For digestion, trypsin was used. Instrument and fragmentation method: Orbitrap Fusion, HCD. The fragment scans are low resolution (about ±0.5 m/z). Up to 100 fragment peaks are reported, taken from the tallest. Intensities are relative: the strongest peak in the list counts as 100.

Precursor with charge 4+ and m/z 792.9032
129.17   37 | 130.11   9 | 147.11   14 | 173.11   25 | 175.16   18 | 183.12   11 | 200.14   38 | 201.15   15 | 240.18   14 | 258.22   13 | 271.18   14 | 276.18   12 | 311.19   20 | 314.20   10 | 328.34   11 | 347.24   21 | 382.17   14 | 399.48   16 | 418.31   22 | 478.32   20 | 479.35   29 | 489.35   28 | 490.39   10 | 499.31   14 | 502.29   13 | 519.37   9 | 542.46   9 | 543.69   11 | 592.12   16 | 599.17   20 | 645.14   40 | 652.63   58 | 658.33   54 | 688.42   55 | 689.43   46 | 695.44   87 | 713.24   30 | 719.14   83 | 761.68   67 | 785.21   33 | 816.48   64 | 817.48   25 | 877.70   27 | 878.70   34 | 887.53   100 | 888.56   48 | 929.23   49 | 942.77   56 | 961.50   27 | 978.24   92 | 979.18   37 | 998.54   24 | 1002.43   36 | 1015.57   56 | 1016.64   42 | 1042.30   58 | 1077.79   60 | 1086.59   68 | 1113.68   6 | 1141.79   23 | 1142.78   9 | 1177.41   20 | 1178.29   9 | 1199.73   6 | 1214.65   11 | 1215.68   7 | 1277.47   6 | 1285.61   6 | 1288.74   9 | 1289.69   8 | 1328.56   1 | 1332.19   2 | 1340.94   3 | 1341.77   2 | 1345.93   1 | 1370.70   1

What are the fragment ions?
m/z 147.11: y(1)
m/z 276.18: y(2)
m/z 347.24: y(3)
m/z 418.31: y(4)
m/z 489.35: y(5)
m/z 688.42: y(7)
m/z 816.48: y(8)
m/z 887.53: y(9)
m/z 1015.57: y(10)
m/z 1086.59: y(11)
m/z 1214.65: y(12)
m/z 1285.61: y(13)
m/z 542.46: b(9) 2+
m/z 878.70: b(15) 2+
m/z 942.77: b(16) 2+
m/z 978.24: b(17) 2+
m/z 652.63: b(17) 3+
m/z 1042.30: b(18) 2+
m/z 1077.79: b(19) 2+
m/z 719.14: b(19) 3+
m/z 1141.79: b(20) 2+
m/z 761.68: b(20) 3+
m/z 1177.41: b(21) 2+
m/z 785.21: b(21) 3+
m/z 1340.94: b(24) 2+
m/z 258.22: y(2)-H2O
m/z 998.54: y(10)-NH3
m/z 240.18: b(2)-NH3
m/z 328.34: a(3)
m/z 129.17: y(1)-H2O or b(2) 2+
m/z 490.39: y(5) 13C
m/z 817.48: y(8) 13C
m/z 888.56: y(9) 13C
m/z 1016.64: y(10) 13C
m/z 1215.68: y(12) 13C

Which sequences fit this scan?
- KQVEEAERLKQSAEEQAQAQAQAQAAAEK	almost certain, 99%

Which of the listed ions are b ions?
b9, b15, b16, b17, b18, b19, b20, b21 and b24.